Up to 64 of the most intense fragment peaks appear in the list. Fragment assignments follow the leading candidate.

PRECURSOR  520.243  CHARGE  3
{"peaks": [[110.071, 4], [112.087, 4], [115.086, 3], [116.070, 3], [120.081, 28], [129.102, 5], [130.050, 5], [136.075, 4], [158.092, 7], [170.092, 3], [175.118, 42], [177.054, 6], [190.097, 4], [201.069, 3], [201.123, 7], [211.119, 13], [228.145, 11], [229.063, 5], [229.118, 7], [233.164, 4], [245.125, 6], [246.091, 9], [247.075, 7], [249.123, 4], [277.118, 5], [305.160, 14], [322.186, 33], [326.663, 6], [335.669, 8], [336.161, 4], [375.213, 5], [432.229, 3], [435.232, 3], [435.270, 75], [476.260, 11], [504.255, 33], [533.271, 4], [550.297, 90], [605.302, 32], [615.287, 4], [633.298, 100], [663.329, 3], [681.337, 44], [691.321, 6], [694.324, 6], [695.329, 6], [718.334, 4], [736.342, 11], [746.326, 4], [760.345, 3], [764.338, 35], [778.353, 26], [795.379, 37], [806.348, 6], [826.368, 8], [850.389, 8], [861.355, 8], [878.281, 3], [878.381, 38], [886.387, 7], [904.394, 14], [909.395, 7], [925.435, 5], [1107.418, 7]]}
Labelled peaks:
175.118	y1 +R
322.186	y2 +F
435.270	y3 +L
550.297	y4 +D
681.337	y5 +M
795.379	y6 +N
228.145	b2 +AR
375.213	b3 +F
504.255	b4 +E
633.298	b5 +E
764.338	b6 +M
878.381	b7 +N
158.092	y1-NH3
305.160	y2-NH3
533.271	y4-NH3
663.329	y5-H2O
778.353	y6-NH3
909.395	y7-NH3
211.119	b2-NH3
615.287	b5-H2O
746.326	b6-H2O
861.355	b7-NH3
1107.418	b9-NH3
476.260	a4
605.302	a5
736.342	a6
850.389	a7
201.123	int. DL-CO
229.118	int. DL
246.091	int. MN
247.075	int. MD
249.123	int. FE-CO
277.118	int. FE
112.087	R-NH3 immonium
120.081	F immonium
Sequence: ARFEEMNMDLFR
Probability correct: 99%
Modified residues: none
Intensity explained: 84%
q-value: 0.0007

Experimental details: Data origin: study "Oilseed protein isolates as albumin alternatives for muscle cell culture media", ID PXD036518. Proteins were digested with trypsin. MS2 spectra: HCD, acquired on Orbitrap Exploris 480.